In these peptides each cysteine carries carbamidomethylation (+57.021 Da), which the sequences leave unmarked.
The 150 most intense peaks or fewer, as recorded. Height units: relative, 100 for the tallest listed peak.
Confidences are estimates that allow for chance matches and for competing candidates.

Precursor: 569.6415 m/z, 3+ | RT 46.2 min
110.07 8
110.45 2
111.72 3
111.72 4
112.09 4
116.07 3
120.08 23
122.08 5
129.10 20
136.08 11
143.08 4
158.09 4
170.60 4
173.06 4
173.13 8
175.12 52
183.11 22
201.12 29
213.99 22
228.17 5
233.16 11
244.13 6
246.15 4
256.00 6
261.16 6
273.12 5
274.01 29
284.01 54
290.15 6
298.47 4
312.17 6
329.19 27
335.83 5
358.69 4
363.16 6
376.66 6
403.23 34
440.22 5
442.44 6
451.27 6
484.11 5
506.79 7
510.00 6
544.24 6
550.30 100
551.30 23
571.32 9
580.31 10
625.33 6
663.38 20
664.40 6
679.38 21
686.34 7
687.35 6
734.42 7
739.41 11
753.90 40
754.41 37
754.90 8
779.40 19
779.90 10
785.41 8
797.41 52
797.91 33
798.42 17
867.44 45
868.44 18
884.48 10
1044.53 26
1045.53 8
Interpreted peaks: 175.12: y1 +R, 290.15: y2 +D, 403.23: y3 +I, 550.30: y4 +F, 663.38: y5 +I, 734.42: y6 +A, 753.90: y13^2, 797.41: y14^2 +S, 201.12: b2 +IS, 1044.53: b10, 158.09: y1-17, 273.12: y2-17, 183.11: b2-18, 173.13: a2, 233.16: IF-28 internal, 261.16: IF internal, 112.09: R-17 immonium, 120.08: F immonium, 551.30: y4 iso1, 797.91: y14^2 iso1, 798.42: y14^2 iso2, 1045.53: b10 iso1
Interpretation: ISTLRDETGAIFIDR (secure)
Theoretical neutral mass: 1705.8999 Da | Precursor mass error: +1.6 ppm | Bonds covered: 8 of 14 | Protein match: BTB/POZ domain-containing protein KCTD3 (KCTD3, Q9Y597) | Position in protein: 52-66 | Taxon: Homo sapiens | Precursor neutral mass: 1705.903 Da

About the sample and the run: Organism of origin: Homo sapiens. The enzyme used for digestion was trypsin. Peptides were fragmented with HCD.